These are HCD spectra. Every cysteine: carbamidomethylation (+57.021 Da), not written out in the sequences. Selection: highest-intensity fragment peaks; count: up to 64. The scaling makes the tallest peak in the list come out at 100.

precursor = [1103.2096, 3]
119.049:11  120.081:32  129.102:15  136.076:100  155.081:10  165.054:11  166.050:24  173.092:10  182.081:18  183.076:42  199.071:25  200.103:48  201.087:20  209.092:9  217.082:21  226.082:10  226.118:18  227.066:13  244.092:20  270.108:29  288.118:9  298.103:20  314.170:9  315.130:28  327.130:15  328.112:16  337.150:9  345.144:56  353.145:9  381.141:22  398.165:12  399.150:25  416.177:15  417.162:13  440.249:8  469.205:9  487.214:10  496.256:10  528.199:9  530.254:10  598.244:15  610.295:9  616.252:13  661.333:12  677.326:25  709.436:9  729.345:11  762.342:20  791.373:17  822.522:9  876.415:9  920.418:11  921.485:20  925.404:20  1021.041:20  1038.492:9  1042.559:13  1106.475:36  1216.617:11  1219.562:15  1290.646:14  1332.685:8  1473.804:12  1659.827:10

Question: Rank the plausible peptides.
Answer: AQDTAELFFEDIRLPASALLGEENKGFYY
Chance of being right: 99%

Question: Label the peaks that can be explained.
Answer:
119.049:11 [n/a]  120.081:32 [immonium F]  129.102:15 [n/a]  136.076:100 [immonium Y]  155.081:10 [internal TA-H2O]  165.054:11 [n/a]  166.050:24 [n/a]  173.092:10 [internal TA]  182.081:18 [y1]  183.076:42 [b2-NH3]  199.071:25 [internal DT-H2O]  200.103:48 [b2]  201.087:20 [internal AE]  209.092:9 [n/a]  217.082:21 [internal DT]  226.082:10 [n/a]  226.118:18 [n/a]  227.066:13 [n/a]  244.092:20 [internal QD]  270.108:29 [internal DTA-H2O]  288.118:9 [internal DTA]  298.103:20 [b3-NH3]  314.170:9 [internal AEL]  315.130:28 [b3]  327.130:15 [n/a]  328.112:16 [n/a]  337.150:9 [n/a]  345.144:56 [y2]  353.145:9 [n/a]  381.141:22 [n/a]  398.165:12 [b4-H2O]  399.150:25 [b4-NH3]  416.177:15 [b4]  417.162:13 [internal DTAE]  440.249:8 [internal PASAL]  469.205:9 [b5-H2O]  487.214:10 [b5]  496.256:10 [internal KGFY]  528.199:9 [n/a]  530.254:10 [n/a]  598.244:15 [b6-H2O]  610.295:9 [n/a]  616.252:13 [b6]  661.333:12 [n/a]  677.326:25 [y5]  709.436:9 [n/a]  729.345:11 [b7]  762.342:20 [n/a]  791.373:17 [y6]  822.522:9 [n/a]  876.415:9 [b8]  920.418:11 [y7]  921.485:20 [n/a]  925.404:20 [n/a]  1021.041:20 [y18^2]  1038.492:9 [n/a]  1042.559:13 [n/a]  1106.475:36 [y9]  1216.617:11 [y21^2]  1219.562:15 [y10]  1290.646:14 [n/a]  1332.685:8 [n/a]  1473.804:12 [n/a]  1659.827:10 [n/a]

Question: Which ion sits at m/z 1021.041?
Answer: m/z: 1021.041 | Ion: y18^2 | Description: the last 18 residues (IRLPASALLGEENKGFYY), charge 2+

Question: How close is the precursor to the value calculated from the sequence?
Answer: Calc. m/z 1103.2101, error -0.5 ppm.